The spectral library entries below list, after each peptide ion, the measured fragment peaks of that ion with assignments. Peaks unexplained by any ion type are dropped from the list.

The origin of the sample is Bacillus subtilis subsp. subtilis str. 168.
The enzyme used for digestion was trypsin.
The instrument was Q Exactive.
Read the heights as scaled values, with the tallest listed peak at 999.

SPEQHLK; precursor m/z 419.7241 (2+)
<101.108, 40> K immonium
<102.056, 61> E immonium
<110.072, 164> H immonium
<129.103, 710> y1-H2O
<130.087, 290> y1-NH3
<147.113, 530> y1
<157.097, 539> a2
<185.092, 214> b2
<199.109, 94> int(PE-CO)
<223.157, 23> int(HL-CO)
<227.103, 83> int(PE)
<242.188, 23> y2-H2O
<251.150, 96> int(HL)
<260.197, 182> y2
<296.125, 50> b3-H2O
<314.137, 35> b3
<318.679, 33> y5-H2O^2+
<355.161, 35> int(PEQ)
<377.158, 49> int(EQH-H2O)
<379.207, 28> int(QHL)
<395.166, 88> int(EQH)
<397.258, 133> y3
<492.222, 86> int(PEQH)
<507.307, 34> y4-H2O
<525.314, 130> y4
<551.258, 34> a5
<561.247, 31> b5-H2O
<579.254, 48> b5
<605.308, 95> int(PEQHL)
<636.350, 173> y5-H2O
<654.359, 438> y5
<664.344, 19> a6
<692.343, 35> b6
<733.398, 65> y6-H2O
<751.410, 999> y6
ID confidence: near certain, 99%

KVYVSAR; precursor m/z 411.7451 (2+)
<101.108, 51> a1
<112.087, 15> R-NH3 immonium
<136.076, 189> Y immonium
<158.093, 44> y1-NH3
<159.077, 17> int(SA)
<175.119, 162> y1
<200.176, 35> a2
<210.161, 45> b2-H2O
<211.144, 65> b2-NH3
<228.171, 63> b2
<229.130, 22> y2-NH3
<235.144, 51> int(VY-CO)
<246.156, 18> y2
<263.140, 53> int(VY)
<316.162, 97> y3-NH3
<333.188, 96> y3
<415.233, 13> y4-NH3
<432.257, 175> y4
<577.310, 13> y5-H2O
<595.321, 999> y5
<694.388, 489> y6
ID confidence: near certain, 99%

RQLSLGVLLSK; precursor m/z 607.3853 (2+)
<101.071, 136> Q immonium
<129.102, 999> y1-H2O
<130.086, 387> y1-NH3
<147.113, 597> y1
<216.134, 176> y2-H2O
<234.145, 850> y2
<347.228, 309> y3
<655.386, 257> b6
<754.455, 655> b7
<867.539, 776> b8
<952.624, 107> a9
<980.617, 258> b9
ID confidence: near certain, 99%

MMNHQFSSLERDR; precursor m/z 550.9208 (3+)
<102.055, 218> E immonium
<104.053, 804> M immonium
<110.072, 842> H immonium
<120.081, 321> F immonium
<175.120, 999> y1
<235.094, 786> a2
<263.088, 235> b2
<425.547, 84> y10^3+
<505.254, 142> y8^2+
<558.265, 200> y4-NH3
<637.813, 242> y10^2+
<760.356, 140> y12^2+
<1137.567, 428> y9
<1388.656, 749> y11
ID confidence: near certain, 99%